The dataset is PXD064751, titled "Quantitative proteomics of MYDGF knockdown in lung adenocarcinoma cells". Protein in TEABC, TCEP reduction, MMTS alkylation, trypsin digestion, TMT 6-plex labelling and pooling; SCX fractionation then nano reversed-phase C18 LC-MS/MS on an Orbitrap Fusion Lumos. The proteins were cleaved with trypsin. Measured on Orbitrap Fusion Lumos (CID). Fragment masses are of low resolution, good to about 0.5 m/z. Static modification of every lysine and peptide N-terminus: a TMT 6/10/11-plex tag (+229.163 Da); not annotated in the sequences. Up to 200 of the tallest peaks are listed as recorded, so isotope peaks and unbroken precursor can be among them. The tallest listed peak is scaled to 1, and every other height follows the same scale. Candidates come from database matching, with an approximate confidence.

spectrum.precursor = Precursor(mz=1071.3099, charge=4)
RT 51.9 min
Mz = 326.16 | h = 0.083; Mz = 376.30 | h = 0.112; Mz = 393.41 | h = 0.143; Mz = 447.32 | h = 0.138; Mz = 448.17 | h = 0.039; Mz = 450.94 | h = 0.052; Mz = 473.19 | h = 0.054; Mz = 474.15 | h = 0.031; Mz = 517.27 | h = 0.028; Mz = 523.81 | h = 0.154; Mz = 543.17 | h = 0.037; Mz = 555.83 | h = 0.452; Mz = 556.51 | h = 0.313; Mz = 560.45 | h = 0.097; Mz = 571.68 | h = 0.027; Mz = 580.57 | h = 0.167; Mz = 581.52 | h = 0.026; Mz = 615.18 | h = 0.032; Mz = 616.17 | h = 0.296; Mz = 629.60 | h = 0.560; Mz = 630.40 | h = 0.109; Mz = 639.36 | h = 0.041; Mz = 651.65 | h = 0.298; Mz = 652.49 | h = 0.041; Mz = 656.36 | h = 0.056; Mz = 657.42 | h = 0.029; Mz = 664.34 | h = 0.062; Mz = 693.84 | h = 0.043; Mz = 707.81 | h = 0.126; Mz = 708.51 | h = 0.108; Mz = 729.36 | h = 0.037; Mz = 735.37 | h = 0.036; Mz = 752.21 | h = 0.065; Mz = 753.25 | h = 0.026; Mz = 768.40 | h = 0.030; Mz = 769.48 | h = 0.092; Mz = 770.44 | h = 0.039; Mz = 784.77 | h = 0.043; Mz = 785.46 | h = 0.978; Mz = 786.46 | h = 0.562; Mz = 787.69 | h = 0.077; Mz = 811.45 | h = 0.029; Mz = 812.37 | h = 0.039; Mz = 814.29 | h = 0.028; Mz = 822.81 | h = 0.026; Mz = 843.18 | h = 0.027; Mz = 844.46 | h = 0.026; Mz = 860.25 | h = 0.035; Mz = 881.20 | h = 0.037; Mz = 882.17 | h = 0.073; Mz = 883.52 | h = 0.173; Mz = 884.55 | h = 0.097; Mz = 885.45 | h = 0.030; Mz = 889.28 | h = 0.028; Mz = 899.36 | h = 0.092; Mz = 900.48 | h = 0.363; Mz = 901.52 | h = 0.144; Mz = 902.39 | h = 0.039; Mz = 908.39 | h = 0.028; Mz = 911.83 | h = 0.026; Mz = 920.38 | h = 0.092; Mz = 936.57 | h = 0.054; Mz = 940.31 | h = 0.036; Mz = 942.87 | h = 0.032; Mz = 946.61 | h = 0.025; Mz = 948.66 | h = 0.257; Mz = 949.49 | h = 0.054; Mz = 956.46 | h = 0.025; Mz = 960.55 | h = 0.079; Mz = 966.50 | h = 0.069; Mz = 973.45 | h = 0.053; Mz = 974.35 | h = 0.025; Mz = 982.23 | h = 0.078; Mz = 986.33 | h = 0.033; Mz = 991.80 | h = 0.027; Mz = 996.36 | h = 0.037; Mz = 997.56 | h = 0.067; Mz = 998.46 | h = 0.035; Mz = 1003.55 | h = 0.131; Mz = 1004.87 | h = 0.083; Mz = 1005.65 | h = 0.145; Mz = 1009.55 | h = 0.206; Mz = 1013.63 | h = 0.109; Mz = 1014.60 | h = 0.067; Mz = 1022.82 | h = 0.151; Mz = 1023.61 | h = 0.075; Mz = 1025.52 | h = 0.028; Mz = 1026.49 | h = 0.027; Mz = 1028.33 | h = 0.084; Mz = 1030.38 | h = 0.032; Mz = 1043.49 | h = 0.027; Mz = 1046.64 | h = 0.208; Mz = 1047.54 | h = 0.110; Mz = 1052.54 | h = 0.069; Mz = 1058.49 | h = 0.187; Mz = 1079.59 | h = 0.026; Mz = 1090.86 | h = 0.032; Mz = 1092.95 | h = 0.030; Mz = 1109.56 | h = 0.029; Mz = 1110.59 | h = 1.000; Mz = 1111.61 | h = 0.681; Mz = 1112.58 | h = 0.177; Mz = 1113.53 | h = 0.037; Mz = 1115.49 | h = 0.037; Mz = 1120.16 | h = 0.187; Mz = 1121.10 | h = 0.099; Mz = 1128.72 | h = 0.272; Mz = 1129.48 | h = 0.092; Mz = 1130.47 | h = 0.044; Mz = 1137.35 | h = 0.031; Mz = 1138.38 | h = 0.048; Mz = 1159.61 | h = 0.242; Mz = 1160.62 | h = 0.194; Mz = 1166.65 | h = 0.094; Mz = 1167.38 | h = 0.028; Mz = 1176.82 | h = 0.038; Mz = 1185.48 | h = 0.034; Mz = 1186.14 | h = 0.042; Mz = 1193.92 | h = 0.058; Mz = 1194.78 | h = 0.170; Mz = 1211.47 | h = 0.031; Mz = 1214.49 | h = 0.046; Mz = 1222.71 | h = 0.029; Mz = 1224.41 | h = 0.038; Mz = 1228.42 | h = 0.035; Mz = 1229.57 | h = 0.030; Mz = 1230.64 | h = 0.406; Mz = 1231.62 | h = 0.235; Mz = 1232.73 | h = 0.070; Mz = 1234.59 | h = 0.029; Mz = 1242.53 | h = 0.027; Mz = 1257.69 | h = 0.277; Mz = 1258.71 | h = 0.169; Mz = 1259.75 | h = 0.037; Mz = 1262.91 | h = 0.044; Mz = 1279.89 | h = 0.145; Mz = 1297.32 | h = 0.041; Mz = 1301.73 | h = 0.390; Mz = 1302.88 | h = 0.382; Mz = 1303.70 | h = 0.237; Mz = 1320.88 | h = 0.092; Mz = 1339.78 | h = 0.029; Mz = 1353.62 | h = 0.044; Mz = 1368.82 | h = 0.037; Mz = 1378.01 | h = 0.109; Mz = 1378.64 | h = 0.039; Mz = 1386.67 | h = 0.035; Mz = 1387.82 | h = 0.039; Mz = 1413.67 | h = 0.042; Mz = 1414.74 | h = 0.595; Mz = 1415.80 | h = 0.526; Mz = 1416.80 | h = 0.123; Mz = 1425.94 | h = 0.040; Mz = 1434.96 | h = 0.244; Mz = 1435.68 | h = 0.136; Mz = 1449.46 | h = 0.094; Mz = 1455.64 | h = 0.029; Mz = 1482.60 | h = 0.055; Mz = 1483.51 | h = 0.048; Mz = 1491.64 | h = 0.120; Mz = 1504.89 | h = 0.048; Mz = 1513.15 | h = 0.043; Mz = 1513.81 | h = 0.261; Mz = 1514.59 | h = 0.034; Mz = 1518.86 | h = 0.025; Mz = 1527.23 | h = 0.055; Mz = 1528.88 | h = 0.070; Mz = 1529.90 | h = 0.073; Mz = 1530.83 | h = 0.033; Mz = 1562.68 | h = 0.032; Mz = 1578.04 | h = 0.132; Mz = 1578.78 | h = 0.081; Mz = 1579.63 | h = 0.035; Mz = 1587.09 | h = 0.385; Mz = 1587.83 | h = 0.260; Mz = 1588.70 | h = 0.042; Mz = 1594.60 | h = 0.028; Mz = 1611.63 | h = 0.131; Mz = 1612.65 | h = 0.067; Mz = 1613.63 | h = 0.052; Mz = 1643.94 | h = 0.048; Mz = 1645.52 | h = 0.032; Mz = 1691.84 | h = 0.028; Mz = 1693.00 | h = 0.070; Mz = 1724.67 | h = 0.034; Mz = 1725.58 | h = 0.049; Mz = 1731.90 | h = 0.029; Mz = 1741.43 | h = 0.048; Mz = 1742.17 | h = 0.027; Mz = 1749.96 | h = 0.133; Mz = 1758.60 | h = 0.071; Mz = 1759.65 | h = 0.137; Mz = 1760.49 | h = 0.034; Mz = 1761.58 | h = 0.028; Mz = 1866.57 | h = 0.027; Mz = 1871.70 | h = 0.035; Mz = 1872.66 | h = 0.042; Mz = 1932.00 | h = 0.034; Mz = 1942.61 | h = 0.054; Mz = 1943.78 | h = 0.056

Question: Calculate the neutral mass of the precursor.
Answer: Applying (m/z − 1.00728) × 4 yields 4281.210 Da.

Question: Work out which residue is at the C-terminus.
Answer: Lysine (K).

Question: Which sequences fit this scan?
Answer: ALELLNYLAALNDDGDLTELGSM(ox)M(ox)AEFPLDPQLAK, 99%

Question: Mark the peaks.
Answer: 376.30 = y_1+; 393.41 = y_5++; 447.32 = y_2+; 448.17 = y_2+ isotope; 555.83 = y_8++; 560.45 = y_3+; 629.60 = y_9++; 656.36 = b_4+; 657.42 = b_4+ isotope; 769.48 = b_5+; 770.44 = b_5+ isotope; 785.46 = y_5+; 786.46 = y_5+ isotope; 883.52 = b_6+; 884.55 = b_6+ isotope; 900.48 = y_6+; 901.52 = y_6+ isotope; 948.66 = y_15++; 1004.87 = y_16++; 1013.63 = y_7+; 1014.60 = y_7+ isotope; 1022.82 = b_17++; 1046.64 = b_7+; 1047.54 = b_7+ isotope; 1110.59 = y_8+; 1111.61 = y_8+ isotope; 1120.16 = y_18++; 1128.72 = b_19-H2O++; 1159.61 = b_8+; 1160.62 = b_8+ isotope; 1230.64 = b_9+; 1231.62 = b_9+ isotope; 1257.69 = y_9+; 1258.71 = y_9+ isotope; 1301.73 = b_10+; 1302.88 = b_10+ isotope; 1378.01 = y_23++; 1386.67 = y_10+; 1414.74 = b_11+; 1415.80 = b_11+ isotope; 1434.96 = y_24++; 1491.64 = y_25++; 1528.88 = b_12+; 1529.90 = b_12+ isotope; 1587.09 = b_27++; 1587.83 = y_12-NH3+; 1588.70 = y_12-NH3+ isotope; 1643.94 = b_13+

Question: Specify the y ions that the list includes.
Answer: y1, y2, y3, y5, y6, y7, y8, y9, y10, y15, y16, y18, y23, y24 and y25.

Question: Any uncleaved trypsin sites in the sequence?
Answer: None present.

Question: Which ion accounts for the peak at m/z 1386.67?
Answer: m/z: 1386.67 | Ion: y_10+ | Description: the last 10 residues (EFPLDPQLAK), charge 1+